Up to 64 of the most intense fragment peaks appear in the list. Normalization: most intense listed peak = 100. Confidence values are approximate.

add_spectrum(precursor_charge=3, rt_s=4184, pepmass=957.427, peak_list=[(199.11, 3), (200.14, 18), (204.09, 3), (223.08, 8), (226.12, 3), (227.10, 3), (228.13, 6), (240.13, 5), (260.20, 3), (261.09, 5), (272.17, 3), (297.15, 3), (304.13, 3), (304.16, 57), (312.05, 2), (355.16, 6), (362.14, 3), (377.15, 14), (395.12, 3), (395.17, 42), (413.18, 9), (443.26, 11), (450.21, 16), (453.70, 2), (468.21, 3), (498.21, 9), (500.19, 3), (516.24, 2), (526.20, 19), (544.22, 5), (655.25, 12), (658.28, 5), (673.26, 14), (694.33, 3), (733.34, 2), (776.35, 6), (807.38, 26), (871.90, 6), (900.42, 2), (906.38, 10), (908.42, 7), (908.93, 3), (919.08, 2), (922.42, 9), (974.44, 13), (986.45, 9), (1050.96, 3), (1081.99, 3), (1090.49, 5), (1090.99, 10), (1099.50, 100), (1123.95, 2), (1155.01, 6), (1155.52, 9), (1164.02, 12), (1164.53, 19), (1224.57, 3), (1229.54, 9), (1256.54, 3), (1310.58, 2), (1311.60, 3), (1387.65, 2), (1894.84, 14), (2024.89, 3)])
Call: SH(ox)ATMEPEQTEPEQREPTPYPDER
Certainty: almost certain
Runners-up: -
Modifications: oxidation on H2
Calculated monoisotopic mass: 2869.2461 Da
Intensity explained: 71%
Backbone bonds with an ion: 12 of 23
Order not shown by the fragments: S1-T4, P7-E8, P12-E13, Q14-E16, P17-T18, P19-Y20, P21-D22, E23-R24
Identified fragments:
- 199.11: int(PT)
- 223.08: b2-H2O
- 227.10: int(EP)
- 261.09: int(ME)
- 304.16: y2
- 355.16: int(PEQ)
- 362.14: int(TME)
- 395.17: b4-H2O
- 413.18: b4
- 516.24: y4
- 526.20: b5-H2O
- 544.22: b5
- 655.25: b6-H2O
- 673.26: b6
- 694.33: y11++
- 776.35: y6
- 807.38: y13++
- 871.90: y14++
- 922.42: y15++
- 974.44: y8
- 986.45: y16++
- 1090.49: y18-H2O++
- 1090.99: y18-NH3++
- 1099.50: y18++
- 1155.01: y19-H2O++
- 1155.52: y19-NH3++
- 1164.02: y19++
- 1164.53: y19++ M+1
- 1229.54: y20++
- 1387.65: y11

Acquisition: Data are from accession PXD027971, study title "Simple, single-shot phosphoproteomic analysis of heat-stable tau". The study covers Macaca mulatta and Rattus norvegicus. Sample conditions: material: dorsolateral prefrontal cortex; time: 7 years of age; age group: young; extract: heat-stable fraction, TiO2 phosphopeptide enrichment. The digesting enzyme was trypsin. Run on Q Exactive.